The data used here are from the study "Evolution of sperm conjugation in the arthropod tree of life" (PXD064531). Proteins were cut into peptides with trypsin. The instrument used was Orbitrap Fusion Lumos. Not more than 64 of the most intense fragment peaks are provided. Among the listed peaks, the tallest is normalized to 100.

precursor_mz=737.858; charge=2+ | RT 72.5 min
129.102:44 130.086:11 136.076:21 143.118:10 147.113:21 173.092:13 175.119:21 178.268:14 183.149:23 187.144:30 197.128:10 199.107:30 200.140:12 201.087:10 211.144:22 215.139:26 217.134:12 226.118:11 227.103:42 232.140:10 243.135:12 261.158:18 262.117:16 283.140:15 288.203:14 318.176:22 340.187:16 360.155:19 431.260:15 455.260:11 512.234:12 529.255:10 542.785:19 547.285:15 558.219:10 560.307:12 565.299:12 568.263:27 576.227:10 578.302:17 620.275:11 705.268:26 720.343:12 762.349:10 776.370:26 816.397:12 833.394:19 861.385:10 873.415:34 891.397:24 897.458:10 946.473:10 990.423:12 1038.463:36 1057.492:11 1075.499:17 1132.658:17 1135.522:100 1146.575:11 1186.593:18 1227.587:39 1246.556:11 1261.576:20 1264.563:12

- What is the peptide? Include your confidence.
  LPEPFDSEEIGNK [99%]

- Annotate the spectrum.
  y1-H2O 129.10
y1-NH3 130.09
y1 147.11
a2 183.15
b2 211.14
y2 261.16
y3 318.18
b3 340.19
internal PFD 360.16
y4 431.26
y5 560.31
y10^2+ 568.26
internal PFDSE 576.23
internal PFDSEE 705.27
y7 776.37
y8 891.40
y9 1038.46
y10 1135.52
y11-H2O 1246.56
y11 1264.56

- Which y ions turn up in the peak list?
  y1, y2, y3, y4, y5, y7, y8, y9, y10 and y11.

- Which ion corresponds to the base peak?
  m/z 1135.522 is labelled y10, which refers to the last 10 residues (PFDSEEIGNK), charge 1+.

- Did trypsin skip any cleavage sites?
  Count: 0.

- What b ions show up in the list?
  b2 and b3.